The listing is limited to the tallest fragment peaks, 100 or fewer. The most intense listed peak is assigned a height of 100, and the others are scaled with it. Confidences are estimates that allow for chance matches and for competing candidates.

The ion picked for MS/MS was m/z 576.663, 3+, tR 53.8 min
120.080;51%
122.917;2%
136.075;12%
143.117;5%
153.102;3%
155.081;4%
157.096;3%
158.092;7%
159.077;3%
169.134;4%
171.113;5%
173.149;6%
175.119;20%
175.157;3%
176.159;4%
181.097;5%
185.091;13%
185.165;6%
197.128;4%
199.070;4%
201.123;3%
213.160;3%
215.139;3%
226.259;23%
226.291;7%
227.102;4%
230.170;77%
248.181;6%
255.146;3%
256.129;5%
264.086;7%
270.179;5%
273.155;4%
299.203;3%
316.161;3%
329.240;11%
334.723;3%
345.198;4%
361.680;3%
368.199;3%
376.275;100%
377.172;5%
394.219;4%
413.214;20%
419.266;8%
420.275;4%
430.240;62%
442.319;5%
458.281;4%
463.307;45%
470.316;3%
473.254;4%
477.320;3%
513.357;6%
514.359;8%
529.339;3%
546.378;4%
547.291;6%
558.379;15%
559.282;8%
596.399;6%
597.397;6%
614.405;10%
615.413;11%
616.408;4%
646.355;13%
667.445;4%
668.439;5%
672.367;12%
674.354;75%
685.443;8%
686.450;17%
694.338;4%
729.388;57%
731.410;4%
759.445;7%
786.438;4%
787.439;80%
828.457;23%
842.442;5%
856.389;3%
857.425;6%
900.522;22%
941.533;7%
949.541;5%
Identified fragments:
787.439,b5+
230.170,whole tag
674.354,b4+
430.240,y4+
729.388,y7+
828.457,y8+
900.522,b6+
413.214,y4-NH3+
175.119,y1+
646.355,a4+
672.367,y6+
559.282,y5+
759.445,a5+
941.533,y9+
158.092,y1-NH3+
547.291,a3+
256.129,int. PGT
270.179,int. LVG
345.198,b1+
316.161,y3-NH3+
Proposed sequence: (+229.16)-DTEVLLVGLEPGTR
Confidence: 99%
Modifications: a TMT 6/10/11-plex tag on the N-terminus | Calculated monoisotopic mass: 1726.9668 Da | Backbone bonds with an ion: 9 of 13 | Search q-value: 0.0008 | Protein: Receptor-type tyrosine-protein phosphatase eta (PTPRJ, Q12913)

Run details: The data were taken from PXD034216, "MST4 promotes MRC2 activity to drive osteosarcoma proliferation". Sample species: Homo sapiens. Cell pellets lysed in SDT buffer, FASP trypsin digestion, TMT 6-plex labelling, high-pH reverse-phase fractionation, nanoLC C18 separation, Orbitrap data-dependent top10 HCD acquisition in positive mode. Sample details: strain: SaOS-2; material: osteosarcoma cells; tmt mix: MST4 overexpression and empty vector control, three replicates each. Digestion of the proteins employed trypsin. How were the spectra acquired? On Orbitrap Fusion, using HCD.